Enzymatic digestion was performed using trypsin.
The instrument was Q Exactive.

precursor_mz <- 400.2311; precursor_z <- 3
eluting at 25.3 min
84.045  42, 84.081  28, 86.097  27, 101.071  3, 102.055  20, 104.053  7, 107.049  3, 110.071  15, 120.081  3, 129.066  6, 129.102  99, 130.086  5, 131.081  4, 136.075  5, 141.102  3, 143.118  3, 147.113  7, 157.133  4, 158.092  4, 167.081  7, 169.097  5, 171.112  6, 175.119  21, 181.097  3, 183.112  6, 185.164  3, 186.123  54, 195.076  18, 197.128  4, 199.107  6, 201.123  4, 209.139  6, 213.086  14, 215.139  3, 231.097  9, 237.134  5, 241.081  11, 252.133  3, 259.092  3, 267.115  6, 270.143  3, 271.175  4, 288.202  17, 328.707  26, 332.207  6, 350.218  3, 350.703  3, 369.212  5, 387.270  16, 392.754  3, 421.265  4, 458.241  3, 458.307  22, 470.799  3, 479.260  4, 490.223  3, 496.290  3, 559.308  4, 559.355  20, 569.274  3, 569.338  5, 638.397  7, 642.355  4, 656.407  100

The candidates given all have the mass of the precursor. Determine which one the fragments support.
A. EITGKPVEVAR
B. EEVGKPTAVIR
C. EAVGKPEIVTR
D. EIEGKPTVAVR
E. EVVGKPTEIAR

Answer: B

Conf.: 99%
Fragment annotation: 84.05: Imm-E-H2O, 84.08: Imm-K-NH3, 86.10: Imm-L/I, 102.06: a1, 143.12: int. AV-CO, 158.09: y1-NH3, 171.11: int. AV, 175.12: y1, 181.10: int. PT-H2O, 186.12: int. GK, 199.11: int. PT, 231.10: a2, 241.08: b2-H2O, 252.13: int. PTA-H2O, 259.09: b2, 270.14: int. PTA, 271.18: y2-NH3, 288.20: y2, 328.71: y6^2+, 369.21: int. PTAV, 387.27: y3, 392.75: y7^2+, 421.27: y8^2+, 458.31: y4, 470.80: y9^2+, 559.36: y5, 638.40: y6-H2O, 656.41: y6